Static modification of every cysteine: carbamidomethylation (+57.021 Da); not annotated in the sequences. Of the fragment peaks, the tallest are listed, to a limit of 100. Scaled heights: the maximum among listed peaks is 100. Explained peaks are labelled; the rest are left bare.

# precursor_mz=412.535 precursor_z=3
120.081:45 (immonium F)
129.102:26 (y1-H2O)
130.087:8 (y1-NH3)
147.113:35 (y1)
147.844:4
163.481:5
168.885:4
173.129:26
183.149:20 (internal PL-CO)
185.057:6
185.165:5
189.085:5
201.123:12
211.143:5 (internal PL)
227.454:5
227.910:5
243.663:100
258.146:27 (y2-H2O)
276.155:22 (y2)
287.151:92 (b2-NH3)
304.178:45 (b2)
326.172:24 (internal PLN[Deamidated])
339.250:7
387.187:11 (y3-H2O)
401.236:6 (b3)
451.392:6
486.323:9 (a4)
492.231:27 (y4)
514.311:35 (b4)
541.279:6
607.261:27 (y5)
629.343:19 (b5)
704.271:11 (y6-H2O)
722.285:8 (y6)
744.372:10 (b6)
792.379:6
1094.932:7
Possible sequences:
#1 FRPLN[Deamidated]DSEEK (prob. 99%)
Chemical formula: C53H82N14O20
Explained intensity: 71%
Bonds covered: 7 of 9
Measured neutral mass: 1234.583 Da

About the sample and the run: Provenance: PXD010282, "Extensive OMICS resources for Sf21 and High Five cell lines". The study's record names Spodoptera frugiperda and Trichoplusia ni. The protease used was trypsin. Fragment m/z values are singly charged equivalents where a charge could be assigned, and as recorded otherwise.